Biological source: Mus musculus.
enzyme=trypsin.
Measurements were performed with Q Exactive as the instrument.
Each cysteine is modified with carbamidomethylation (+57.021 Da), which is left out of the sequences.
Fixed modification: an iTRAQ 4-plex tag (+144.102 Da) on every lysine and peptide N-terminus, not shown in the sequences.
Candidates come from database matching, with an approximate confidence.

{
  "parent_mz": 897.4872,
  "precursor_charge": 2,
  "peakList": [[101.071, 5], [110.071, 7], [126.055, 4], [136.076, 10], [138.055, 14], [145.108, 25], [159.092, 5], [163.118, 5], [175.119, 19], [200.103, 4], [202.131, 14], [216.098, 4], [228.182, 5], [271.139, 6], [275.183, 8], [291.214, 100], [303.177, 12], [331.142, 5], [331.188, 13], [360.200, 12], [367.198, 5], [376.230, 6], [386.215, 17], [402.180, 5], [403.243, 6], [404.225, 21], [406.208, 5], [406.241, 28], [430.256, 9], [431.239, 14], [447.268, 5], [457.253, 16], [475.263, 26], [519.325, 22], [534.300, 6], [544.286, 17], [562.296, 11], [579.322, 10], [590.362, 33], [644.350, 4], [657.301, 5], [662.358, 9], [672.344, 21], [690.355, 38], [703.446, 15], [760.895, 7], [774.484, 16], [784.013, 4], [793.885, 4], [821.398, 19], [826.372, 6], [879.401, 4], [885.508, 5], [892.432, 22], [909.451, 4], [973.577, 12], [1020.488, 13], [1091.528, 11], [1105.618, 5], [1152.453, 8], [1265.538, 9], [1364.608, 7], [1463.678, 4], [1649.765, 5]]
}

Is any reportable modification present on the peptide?
No, there is none to report.

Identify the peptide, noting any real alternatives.
#1 GTTASQMAQALALDK: 99%

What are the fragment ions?
- 291.214: y1
- 690.355: b6
- 590.362: y4
- 406.241: y2
- 475.263: b4
- 145.108: tag ion
- 519.325: y3
- 892.432: b8
- 672.344: b6-H2O
- 404.225: b3
- 821.398: b7
- 386.215: b3-H2O
- 544.286: b5-H2O
- 774.484: y6
- 457.253: b4-H2O
- 703.446: y5
- 202.131: b1
- 1020.488: b9
- 973.577: y8
- 303.177: b2
- 1091.528: b10
- 562.296: b5
- 662.358: a6
- 275.183: a2
- 376.230: a3
- 271.139: internal-AQA
- 534.300: a5
- 447.268: a4
- 331.142: internal-QMA
- 885.508: y7-NH3
- 402.180: internal-MAQA
- 101.071: immonium Q
- 200.103: internal-AQ
- 216.098: internal-SQ